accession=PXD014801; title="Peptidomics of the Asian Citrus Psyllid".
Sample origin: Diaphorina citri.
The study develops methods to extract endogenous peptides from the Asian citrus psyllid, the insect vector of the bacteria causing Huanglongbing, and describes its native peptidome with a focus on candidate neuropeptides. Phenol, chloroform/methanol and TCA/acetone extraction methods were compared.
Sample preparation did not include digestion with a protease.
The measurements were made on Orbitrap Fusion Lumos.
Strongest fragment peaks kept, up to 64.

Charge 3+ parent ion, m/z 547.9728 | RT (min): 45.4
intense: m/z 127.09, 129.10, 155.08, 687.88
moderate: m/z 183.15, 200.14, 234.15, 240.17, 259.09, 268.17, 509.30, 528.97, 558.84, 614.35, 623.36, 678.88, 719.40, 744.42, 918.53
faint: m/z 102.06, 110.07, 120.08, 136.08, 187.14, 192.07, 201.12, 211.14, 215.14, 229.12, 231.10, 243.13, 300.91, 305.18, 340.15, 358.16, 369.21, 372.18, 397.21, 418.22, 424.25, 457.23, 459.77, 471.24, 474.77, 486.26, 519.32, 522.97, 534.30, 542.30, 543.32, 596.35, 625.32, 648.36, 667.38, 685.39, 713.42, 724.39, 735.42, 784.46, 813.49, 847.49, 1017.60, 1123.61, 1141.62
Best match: GPIEEVVAKAETLAKS
Probability correct: 0.99
Modified residues: none; Theoretical neutral mass: 1640.8985 Da; Mass error: -1.2 ppm; Intensity explained: 77%; Bonds covered: 13 of 15; Neutral mass: 1640.897 Da
Ions assigned: 234.15 is y(2), 305.18 is y(3), 519.32 is y(5), 648.36 is y(6), 719.40 is y(7), 847.49 is y(8), 424.25 is y(8)^2+, 918.53 is y(9), 459.77 is y(9)^2+, 1017.60 is y(10), 509.30 is y(10)^2+, 558.84 is y(11)^2+, 623.36 is y(12)^2+, 687.88 is y(13)^2+, 744.42 is y(14)^2+, 528.97 is y(15)^3+, 155.08 is b(2), 268.17 is b(3), 397.21 is b(4), 625.32 is b(6), 724.39 is b(7), 1123.61 is b(11), 201.12 is y(4)-NH3^2+, 614.35 is y(12)-H2O^2+, 678.88 is y(13)-H2O^2+, 735.42 is y(14)-H2O^2+, 127.09 is a(2), 240.17 is a(3), 369.21 is a(4), 542.30 is precursor-NH3^3+, 183.15 is internal PI-CO, 187.14 is internal TL-CO, 200.14 is internal AK, 211.14 is internal PI, 215.14 is internal TL, 229.12 is internal EV, 231.10 is internal ET, 243.13 is internal IE, 259.09 is internal EE, 358.16 is internal EEV, 372.18 is internal IEE, 457.23 is internal EEVV, 471.24 is internal IEEV, 102.06 is imm E